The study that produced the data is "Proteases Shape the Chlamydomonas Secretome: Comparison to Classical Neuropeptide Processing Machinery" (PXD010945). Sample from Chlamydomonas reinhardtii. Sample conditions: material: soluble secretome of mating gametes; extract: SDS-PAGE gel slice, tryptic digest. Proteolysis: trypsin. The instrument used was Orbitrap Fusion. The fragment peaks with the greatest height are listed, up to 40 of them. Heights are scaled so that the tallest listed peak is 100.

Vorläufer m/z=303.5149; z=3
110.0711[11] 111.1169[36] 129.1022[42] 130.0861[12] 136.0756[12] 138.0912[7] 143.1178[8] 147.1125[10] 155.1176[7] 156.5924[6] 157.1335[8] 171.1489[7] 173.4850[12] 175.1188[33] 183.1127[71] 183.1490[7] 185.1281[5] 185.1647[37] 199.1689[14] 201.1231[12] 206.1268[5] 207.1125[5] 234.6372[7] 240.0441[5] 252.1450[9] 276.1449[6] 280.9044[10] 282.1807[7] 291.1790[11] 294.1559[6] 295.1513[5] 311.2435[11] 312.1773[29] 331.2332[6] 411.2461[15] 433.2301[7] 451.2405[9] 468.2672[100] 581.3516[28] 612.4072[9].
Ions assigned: 175.1188 is y1+ +R | 312.1773 is y2+ +H | 156.5924 is y2++ | 411.2461 is y3+ +V | 206.1268 is y3++ | 468.2672 is y4+ +G | 234.6372 is y4++ | 581.3516 is y5+ +L | 291.1790 is y5++ | 295.1513 is y2-NH3+ | 451.2405 is y4-NH3+ | 201.1231 is a2+ | 294.1559 is int. GVH | 110.0711 is immonium H
Top candidate: EVVLGVHR, near certain
Formula: C40H69N13O11
Precursor mass error: -1.2 ppm
Protein match: Glutathione synthetase (CHLRE_17g708800v5, A0A2K3CPI0)
Location: 129-136
Taxon: Chlamydomonas reinhardtii
Stretches of unproven order: E1-V3